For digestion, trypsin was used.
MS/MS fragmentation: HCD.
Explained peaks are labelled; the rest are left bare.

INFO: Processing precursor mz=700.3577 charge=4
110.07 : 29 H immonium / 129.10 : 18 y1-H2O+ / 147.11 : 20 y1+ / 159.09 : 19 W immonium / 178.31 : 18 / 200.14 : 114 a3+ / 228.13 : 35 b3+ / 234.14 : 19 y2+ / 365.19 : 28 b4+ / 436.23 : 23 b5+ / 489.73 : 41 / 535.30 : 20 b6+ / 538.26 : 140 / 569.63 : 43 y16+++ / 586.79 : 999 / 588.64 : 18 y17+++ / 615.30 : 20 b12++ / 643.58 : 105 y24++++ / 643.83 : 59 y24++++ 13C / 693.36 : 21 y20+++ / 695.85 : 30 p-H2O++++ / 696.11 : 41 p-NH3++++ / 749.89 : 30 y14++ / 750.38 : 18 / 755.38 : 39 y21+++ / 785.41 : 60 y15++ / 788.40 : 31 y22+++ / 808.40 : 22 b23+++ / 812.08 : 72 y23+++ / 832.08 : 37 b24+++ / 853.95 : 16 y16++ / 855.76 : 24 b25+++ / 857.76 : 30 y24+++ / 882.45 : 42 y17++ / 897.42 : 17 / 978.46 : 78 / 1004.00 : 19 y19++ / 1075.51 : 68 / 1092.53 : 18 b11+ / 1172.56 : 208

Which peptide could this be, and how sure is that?
AGVHAVWAGWGHASENPRLPESLAASK - almost certain